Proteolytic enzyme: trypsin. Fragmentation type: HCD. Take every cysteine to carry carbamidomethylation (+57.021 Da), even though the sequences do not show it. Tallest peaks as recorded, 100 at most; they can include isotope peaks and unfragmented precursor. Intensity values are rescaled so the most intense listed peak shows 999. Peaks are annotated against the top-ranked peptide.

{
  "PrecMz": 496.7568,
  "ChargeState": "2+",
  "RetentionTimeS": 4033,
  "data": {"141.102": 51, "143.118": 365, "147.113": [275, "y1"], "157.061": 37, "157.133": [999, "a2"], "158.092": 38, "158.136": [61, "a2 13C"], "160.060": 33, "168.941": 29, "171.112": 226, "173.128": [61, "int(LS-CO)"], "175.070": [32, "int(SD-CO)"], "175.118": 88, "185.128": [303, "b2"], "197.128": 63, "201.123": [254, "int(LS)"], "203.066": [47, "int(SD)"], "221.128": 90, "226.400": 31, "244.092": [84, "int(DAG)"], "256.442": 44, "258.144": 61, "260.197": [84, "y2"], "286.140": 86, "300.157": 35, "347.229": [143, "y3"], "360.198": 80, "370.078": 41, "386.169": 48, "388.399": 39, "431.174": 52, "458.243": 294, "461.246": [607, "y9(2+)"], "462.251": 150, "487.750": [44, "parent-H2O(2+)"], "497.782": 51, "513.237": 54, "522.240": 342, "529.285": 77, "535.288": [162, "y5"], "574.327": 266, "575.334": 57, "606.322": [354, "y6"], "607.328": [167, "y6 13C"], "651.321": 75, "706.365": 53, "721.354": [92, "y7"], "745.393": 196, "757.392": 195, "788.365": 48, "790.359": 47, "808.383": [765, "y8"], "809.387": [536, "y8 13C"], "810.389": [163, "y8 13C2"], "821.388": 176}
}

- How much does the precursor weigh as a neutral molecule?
  Neutral mass = 2 × (m/z − 1.00728) = 991.499 Da.

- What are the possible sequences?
    ALSDAGMSIK (99%)

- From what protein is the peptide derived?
  Protein-P-II uridylyltransferase (glnD, Q6MLQ2, Bdellovibrio bacteriovorus), residues 724 to 733.

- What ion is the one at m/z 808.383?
  m/z 808.383, ion y8, the last 8 residues (SDAGMSIK), charge 1+.